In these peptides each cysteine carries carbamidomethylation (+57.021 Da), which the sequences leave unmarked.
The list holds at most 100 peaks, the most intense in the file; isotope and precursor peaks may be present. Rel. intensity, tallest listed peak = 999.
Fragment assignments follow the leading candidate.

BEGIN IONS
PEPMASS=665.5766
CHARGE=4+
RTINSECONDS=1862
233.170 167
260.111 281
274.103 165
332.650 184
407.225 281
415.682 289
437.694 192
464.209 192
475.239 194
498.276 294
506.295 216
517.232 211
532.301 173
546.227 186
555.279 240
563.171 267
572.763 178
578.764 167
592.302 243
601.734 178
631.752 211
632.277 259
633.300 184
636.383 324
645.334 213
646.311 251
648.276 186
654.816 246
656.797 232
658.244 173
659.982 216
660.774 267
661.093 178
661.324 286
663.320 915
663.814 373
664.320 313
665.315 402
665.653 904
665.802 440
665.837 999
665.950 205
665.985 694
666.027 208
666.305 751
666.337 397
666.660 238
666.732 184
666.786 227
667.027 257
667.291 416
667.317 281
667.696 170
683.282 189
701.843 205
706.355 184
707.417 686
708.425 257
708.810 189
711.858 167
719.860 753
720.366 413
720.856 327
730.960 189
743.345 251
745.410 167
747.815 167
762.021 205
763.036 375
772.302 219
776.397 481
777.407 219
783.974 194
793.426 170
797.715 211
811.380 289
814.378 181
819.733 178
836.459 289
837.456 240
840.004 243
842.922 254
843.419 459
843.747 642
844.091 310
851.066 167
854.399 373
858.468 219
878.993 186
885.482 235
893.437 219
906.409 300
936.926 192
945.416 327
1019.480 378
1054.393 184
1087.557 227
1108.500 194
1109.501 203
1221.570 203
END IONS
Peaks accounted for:
  636.383 y5
  707.417 y6
  836.459 y7
  555.279 y10^2
  663.320 y12^2
  719.860 y13^2
  776.397 y14^2
  893.437 y16^2
  763.036 y20^3
  819.733 y22^3
  843.419 y23^3
  260.111 b3
  437.694 b8^2
  945.416 b9
  1108.500 b10
  1221.570 b11
  654.816 y12-17^2
  464.209 b9-18^2
  546.227 b10-17^2
  661.324 precursor-17^4
  274.103 int(TDG)
  708.425 y6 M+1
  720.366 y13^2 M+1
  837.456 y7 M+1
  843.747 y23^3 M+1
  1109.501 b10 M+1
Best candidate: MAGIYHNSAYIIDTDGTEAGLYRK (confident)
Elemental formula: C117H179N31O38S | Calculated monoisotopic mass: 2658.2748 Da | Cleavages seen: 13 of 23 | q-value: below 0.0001

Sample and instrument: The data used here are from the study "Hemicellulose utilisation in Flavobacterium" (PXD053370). Species: Flavobacterium sp. F52. Conditions of this sample: strain: DSM2064 (UW101); material: whole cells; medium: minimal A medium with xyloglucan. The proteins were cleaved with trypsin. Instrument = Orbitrap Fusion.